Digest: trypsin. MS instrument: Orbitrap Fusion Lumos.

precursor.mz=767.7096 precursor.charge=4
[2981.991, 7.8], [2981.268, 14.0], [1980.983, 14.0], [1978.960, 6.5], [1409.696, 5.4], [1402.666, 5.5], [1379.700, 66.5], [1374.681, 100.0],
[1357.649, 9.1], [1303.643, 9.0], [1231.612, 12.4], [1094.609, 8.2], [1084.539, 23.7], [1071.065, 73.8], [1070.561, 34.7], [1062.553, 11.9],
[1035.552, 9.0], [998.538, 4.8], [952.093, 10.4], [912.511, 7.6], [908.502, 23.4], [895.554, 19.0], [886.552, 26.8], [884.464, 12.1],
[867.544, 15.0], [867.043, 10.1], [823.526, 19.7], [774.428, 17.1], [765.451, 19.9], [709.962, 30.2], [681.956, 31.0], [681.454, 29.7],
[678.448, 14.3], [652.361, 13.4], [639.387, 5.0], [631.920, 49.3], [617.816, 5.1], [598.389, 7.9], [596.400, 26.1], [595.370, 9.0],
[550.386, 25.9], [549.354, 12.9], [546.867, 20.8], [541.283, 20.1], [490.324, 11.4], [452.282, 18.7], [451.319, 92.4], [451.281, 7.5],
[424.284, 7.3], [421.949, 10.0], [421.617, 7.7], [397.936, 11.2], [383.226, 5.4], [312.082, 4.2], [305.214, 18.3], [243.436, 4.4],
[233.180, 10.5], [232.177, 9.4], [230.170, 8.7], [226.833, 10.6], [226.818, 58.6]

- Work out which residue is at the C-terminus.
  Lysine [K].

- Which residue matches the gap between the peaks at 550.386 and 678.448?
  Measured gap 128.062 versus residue mass 128.059: a match to glutamine (Q).

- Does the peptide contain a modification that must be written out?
  Yes. Mods: a TMTpro tag on the N-terminus, a TMTpro tag on K2 and a TMTpro tag on K21.

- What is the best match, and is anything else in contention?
    (tmtpro)-EK(tmtpro)ILVAVGNISGIASVDDQVK(tmtpro) - 0.99

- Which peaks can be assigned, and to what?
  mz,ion
305.214,cleaved tag
451.319,y1
490.324,b3^2
546.867,b4^2
550.386,y2
596.400,b5^2
631.920,b6^2
678.448,y3
681.454,b7^2
681.956,b7^2 isotope
709.962,b8^2
823.526,b10^2
867.043,b11^2
867.544,b11^2 isotope
886.552,b12-H2O^2
895.554,b12^2
908.502,y5
952.093,b13^2
1094.609,y7
Looks chimeric with: (tmtpro)-FAELFSQYAR, 2+, precursor 768.41. Ions: b3 652.361, y7 884.464, b5 912.511, y9 1084.539